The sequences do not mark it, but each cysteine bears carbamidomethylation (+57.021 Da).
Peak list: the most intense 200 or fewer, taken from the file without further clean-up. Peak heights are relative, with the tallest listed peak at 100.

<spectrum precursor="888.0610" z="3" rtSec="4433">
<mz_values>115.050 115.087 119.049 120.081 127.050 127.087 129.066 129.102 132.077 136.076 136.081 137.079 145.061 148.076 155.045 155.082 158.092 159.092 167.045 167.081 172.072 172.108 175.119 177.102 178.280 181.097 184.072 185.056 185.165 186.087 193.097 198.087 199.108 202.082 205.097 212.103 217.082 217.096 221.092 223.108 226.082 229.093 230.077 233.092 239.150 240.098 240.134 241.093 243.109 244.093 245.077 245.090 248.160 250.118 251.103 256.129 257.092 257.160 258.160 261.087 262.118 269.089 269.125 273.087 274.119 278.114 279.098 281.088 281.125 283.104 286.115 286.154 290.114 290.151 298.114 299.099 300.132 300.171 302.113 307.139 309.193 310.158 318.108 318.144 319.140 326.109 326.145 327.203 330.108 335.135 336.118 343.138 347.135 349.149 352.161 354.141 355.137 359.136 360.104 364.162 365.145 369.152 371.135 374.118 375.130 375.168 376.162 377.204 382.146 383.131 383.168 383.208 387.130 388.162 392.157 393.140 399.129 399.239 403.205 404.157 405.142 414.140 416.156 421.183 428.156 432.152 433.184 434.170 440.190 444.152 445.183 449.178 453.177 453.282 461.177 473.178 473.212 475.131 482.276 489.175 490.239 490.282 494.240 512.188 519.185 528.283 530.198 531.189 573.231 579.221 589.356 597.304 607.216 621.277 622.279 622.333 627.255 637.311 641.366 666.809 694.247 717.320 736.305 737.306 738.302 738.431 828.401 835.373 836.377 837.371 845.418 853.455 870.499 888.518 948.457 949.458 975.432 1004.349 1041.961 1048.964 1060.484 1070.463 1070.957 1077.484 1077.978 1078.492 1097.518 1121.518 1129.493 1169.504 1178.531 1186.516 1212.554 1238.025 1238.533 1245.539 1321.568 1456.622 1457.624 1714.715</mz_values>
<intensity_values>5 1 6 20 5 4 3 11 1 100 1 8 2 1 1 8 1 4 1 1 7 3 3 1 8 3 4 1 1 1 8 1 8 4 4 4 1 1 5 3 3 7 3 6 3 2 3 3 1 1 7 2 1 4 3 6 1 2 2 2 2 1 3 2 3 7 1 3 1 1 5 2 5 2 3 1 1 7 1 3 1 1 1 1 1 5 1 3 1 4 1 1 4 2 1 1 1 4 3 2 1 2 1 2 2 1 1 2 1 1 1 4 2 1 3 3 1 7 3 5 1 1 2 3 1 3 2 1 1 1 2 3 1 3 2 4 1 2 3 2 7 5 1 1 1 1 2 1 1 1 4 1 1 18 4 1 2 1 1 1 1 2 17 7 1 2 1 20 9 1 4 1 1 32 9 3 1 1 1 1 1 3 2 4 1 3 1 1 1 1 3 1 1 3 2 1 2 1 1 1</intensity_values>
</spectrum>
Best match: KQPVWVDEDDEDEEIVDMSNNR
P(correct): 99%
Modifications: none
Calculated mass: 2661.1501 Da
Bond coverage: 15 of 21
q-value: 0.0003
From protein: U3 small nucleolar RNA-associated protein 18 homolog (Utp18, Q5SSI6)
Neutral mass: 2661.161 Da
Peak annotations: y1 (175.119), y3 (403.205), y4 (490.239), y5 (621.277), y6 (736.305), y7 (835.373), y8 (948.457), y11 (1321.568), b2 (257.160), b4 (453.282), b6 (738.431), b7 (853.455), b9 (1097.518), b10 (1212.554), b12 (1456.622), b14 (1714.715), y1-17 (158.092), y4-17 (473.212), b2-18 (239.150), b2-17 (240.134), b2-18^2 (120.081), b5-17 (622.333), int(DED) (360.104), int(EDE) (374.118), int(PVW) (383.208), int(DEDD) (475.131), int(PVWV) (482.276), int(PVWVD) (597.304), W immonium (159.092), y5 iso1 (622.279), y6 iso1 (737.306), y7 iso1 (836.377), y8 iso1 (949.458), b12 iso1 (1457.624)

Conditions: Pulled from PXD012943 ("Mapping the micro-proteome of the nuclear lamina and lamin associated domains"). Sample from Mus musculus. Protein cleavage by trypsin. How were the spectra acquired? On LTQ Orbitrap, using HCD.